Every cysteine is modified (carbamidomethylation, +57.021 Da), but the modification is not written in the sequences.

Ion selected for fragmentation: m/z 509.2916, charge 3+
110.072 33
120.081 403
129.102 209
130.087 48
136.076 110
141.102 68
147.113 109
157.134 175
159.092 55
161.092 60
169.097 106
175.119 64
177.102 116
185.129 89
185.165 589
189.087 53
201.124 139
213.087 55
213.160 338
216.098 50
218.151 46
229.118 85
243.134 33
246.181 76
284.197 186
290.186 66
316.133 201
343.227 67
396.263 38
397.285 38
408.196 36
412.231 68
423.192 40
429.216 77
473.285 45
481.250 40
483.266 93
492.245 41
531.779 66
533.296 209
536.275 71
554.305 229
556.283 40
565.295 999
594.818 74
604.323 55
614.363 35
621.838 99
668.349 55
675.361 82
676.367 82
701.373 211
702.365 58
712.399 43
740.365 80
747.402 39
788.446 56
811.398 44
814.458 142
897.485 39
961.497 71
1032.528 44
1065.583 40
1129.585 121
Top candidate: VLAIPAM[Oxidation]LFAAGHAK (prob. 0.99)
Modified residues: oxidation on M7
Formula: C71H116N18O17S
Backbone bonds with an ion: 12 of 14
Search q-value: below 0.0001
Observed mass: 1524.853 Da
Peak labels:
147.113 → y1
218.151 → y2
412.231 → y4
483.266 → y5
554.305 → y6
701.373 → y7
814.458 → y8
961.497 → y9
481.250 → y9^2
1032.528 → y10
1129.585 → y11
565.295 → y11^2
621.838 → y12^2
213.160 → b2
284.197 → b3
397.285 → b4
712.399 → b7
129.102 → y1-18
130.087 → y1-17
201.124 → y2-17
1065.583 → y11-64
533.296 → y11-64^2
185.165 → a2
141.102 → int PA-28
157.134 → int LA-28
169.097 → int PA
185.129 → int LA
316.133 → int PAM[Oxidation]
408.196 → int M[Oxidation]LF
429.216 → int IPAM[Oxidation]
110.072 → immonium H
120.081 → immonium F

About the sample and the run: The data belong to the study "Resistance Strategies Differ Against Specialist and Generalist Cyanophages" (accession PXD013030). Conditions of this sample: organism: Synechococcus; treatment: cyanophage infection. The peptides result from digestion with trypsin. The instrument was Q Exactive, and the fragmentation method was HCD.